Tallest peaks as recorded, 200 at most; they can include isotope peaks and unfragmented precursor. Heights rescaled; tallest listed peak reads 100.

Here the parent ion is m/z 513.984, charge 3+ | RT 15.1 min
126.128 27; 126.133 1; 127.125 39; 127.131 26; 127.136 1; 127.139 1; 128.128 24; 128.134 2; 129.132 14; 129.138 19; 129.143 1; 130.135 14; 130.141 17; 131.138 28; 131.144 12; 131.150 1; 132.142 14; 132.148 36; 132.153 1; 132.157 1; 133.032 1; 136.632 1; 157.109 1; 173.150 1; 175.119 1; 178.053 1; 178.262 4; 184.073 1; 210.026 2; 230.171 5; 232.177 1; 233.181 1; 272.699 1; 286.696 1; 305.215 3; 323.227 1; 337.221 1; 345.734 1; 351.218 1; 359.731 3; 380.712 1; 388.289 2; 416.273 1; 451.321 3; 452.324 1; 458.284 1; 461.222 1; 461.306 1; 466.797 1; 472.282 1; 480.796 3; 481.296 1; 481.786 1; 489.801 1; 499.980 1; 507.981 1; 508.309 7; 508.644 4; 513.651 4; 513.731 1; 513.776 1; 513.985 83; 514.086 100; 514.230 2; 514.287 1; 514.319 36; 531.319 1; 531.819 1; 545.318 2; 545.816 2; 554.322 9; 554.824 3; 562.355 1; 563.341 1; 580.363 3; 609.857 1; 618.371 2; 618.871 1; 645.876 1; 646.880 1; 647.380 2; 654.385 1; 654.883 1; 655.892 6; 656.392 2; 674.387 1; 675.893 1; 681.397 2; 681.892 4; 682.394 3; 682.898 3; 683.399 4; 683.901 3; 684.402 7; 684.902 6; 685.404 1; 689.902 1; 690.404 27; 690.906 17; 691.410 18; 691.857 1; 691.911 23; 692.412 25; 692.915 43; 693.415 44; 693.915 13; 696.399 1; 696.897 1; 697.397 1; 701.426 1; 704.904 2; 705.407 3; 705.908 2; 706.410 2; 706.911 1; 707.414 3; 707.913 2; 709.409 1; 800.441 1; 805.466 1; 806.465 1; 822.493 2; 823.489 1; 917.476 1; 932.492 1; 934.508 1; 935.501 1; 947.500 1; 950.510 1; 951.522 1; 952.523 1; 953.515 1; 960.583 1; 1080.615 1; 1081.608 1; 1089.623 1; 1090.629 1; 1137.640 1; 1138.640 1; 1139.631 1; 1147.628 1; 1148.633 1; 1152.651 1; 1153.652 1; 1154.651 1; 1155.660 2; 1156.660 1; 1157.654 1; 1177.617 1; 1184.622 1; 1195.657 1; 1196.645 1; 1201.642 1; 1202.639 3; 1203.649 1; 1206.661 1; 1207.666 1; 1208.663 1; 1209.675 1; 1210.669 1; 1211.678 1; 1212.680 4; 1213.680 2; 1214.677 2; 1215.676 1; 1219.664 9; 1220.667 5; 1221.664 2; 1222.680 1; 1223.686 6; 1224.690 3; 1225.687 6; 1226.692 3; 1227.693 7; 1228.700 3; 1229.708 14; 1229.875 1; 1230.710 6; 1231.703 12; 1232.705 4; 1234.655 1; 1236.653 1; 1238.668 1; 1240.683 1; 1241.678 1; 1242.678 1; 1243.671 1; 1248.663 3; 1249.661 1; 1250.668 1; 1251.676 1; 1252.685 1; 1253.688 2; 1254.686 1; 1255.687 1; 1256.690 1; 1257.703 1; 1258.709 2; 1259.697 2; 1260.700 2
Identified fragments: 451.321 y1 +K(+304.21), 580.363 y2 +E, 709.409 y3 +E, 822.493 y4 +L, 951.522 y5 +E, 692.412 y6++ +K(+304.21), 359.731 b3++ +RK(+304.21)E, 416.273 b4++ +L, 960.583 b5 +E, 480.796 b5++, 1089.623 b6 +E, 545.318 b6++, 562.355 y2-H2O, 563.341 y2-NH3, 805.466 y4-NH3, 934.508 y5-NH3, 286.696 b2-NH3++, 701.426 b3-NH3, 351.218 b3-NH3++, 472.282 b5-NH3++, 507.981 precursor-H2O+++, 508.309 precursor-NH3+++, 513.985 precursor+++, 305.215 tag ion, 126.128 reporter ion, 126.133 reporter ion, 127.125 reporter ion, 127.131 reporter ion, 127.136 reporter ion, 127.139 reporter ion, 128.128 reporter ion, 128.134 reporter ion, 129.132 reporter ion, 129.138 reporter ion, 129.143 reporter ion, 130.135 reporter ion, 130.141 reporter ion, 131.138 reporter ion, 131.144 reporter ion, 131.150 reporter ion, 132.142 reporter ion, 132.148 reporter ion, 132.153 reporter ion, 452.324 y1 M+1, 481.296 b5++ M+1, 508.644 precursor-NH3+++ M+1, 545.816 b6++ M+1, 806.465 y4-NH3 M+1, 1090.629 b6 M+1
Candidate: RK(+304.21)ELEEK(+304.21) (confidence 0.99)
Mods: a TMTpro tag on K2 and a TMTpro tag on K7 | Formula: C55[13C]14H120N14[15N]4O20 | Bonds covered: 6 of 6 | Residues the ladder does not order: none

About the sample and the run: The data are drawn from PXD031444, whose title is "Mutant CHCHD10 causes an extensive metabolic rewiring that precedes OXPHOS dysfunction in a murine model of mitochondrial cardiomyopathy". The analysed material came from Mus musculus. Recorded for this sample: material: heart. The protein sample was treated with trypsin for digestion. Acquisition details: instrument Orbitrap Fusion Lumos, fragmentation HCD.